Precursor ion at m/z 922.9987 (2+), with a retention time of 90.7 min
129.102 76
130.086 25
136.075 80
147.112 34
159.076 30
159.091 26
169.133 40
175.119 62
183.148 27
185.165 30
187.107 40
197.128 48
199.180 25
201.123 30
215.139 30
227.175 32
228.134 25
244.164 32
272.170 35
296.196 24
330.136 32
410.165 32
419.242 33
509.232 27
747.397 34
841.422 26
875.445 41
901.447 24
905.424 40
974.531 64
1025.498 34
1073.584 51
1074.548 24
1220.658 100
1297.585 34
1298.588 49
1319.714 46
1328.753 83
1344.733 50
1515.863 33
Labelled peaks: 175.119 is y1, 272.170 is y2, 747.397 is y7, 875.445 is y8, 974.531 is y9, 1073.584 is y10, 1220.658 is y11, 1319.714 is y12, 1515.863 is y14, 159.076 is b2, 330.136 is b4, 410.165 is b5-17, 509.232 is b6-17, 296.196 is internal-PVV
Proposed sequence: SAGNPVVFVVQSLSSTPR
Confidence in the match: very high, 99%
Modifications: none
Formula: C81H133N23O26
Calculated monoisotopic mass: 1843.9792 Da
Mass error: +2.0 ppm
Protein match: InaD-like protein (Patj, Q63ZW7)
Protein's organism: Mus musculus
Residues whose order the peaks leave open: S1-A2, G3-N4, P5-V6, S12-T16

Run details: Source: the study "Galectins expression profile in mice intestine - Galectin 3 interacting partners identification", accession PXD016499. The specimen is from Mus musculus. Digestion was done with trypsin. Ion dissociation was performed by HCD.